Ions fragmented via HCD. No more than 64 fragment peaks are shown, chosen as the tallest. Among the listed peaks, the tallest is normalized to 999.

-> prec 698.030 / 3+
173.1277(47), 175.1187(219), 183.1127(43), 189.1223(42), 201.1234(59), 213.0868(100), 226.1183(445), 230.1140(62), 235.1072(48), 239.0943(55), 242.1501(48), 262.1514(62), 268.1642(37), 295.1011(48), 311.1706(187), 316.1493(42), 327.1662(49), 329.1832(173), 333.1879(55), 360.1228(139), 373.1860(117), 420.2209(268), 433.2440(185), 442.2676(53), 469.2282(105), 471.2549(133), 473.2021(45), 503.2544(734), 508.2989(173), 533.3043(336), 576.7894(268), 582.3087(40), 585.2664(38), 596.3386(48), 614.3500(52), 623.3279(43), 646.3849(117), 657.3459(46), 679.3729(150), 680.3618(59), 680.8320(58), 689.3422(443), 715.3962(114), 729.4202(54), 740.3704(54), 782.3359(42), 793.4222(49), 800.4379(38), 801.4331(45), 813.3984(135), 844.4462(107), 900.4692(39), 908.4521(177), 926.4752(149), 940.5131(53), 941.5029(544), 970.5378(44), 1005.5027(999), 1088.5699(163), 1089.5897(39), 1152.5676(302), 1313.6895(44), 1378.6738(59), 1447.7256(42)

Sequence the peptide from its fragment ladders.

The precursor ion (m/z 698.030, charge 3+) has a neutral mass of 2091.068 Da.

y ladder, read from the C-terminal end, beginning with water plus a proton (19.018):
y1 175.1187: +156.1009 = R
y2 262.1514: +87.0327 = S
y3 333.1879: +71.0365 = A
y4 420.2209: +87.0330 = S
y5 533.3043: +113.0834 = L/I
y6 646.3849: +113.0806 = L/I
y7 793.4222: +147.0373 = M(+15.99)
y8 908.4521: +115.0299 = D
y9 1005.5027: +97.0506 = P
y10 1152.5676: +147.0649 = F
Delta mass, final y ion to intact peptide (MH+): 939.51 = unidentified residues

Here is the b series, read from the N-terminus and starting from a proton (1.007):
b2 201.1234: +200.1161 = possibly L/I + S, or T + V (order not shown)
b3 329.1832: +128.0598 = Q
b4 442.2676: +113.0844 = L/I
b6 614.3500: +172.0824 = possibly A + T (order not shown)
b7 715.3962: +101.0462 = T
b9 940.5131: +225.1169 = possibly P + Q (order not shown)

Partial sequence: [200.1161]QL[172.0824]T[225.1169]FPDM(ox)LLSASR. I and L are not distinguished.

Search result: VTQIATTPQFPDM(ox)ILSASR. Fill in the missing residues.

VT accounts for the 200.1161 gap (calc. 200.116).
AT accounts for the 172.0824 gap (calc. 172.085).
PQ accounts for the 225.1169 gap (calc. 225.111).
The whole peptide comes to 2091.067 Da, against 2091.068 measured.

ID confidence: almost certain
Matched peaks: 173.1277 is a2+; 175.1187 is y1+; 183.1127 is b2-H2O+; 201.1234 is b2+; 213.0868 is PD internal; 226.1183 is PQ internal; 230.1140 is TQ internal; 242.1501 is QI internal; 262.1514 is y2+; 311.1706 is b3-H2O+; 327.1662 is TPQ internal; 329.1832 is b3+; 333.1879 is y3+; 360.1228 is PDM(ox) internal; 373.1860 is PQF internal; 420.2209 is y4+; 442.2676 is b4+; 471.2549 is y9-CH4SO++; 503.2544 is y9++; 533.3043 is y5+; 576.7894 is y10++; 585.2664 is PQFPD internal; 596.3386 is b6-H2O+; 614.3500 is b6+; 646.3849 is y6+; 657.3459 is y12-CH4SO++; 680.8320 is y12-NH3++; 689.3422 is y12++; 715.3962 is b7+; 729.4202 is y7-CH4SO+; 793.4222 is y7+; 844.4462 is y8-CH4SO+; 908.4521 is y8+; 940.5131 is b9+; 941.5029 is y9-CH4SO+; 1005.5027 is y9+; 1088.5699 is y10-CH4SO+; 1152.5676 is y10+; 1313.6895 is y12-CH4SO+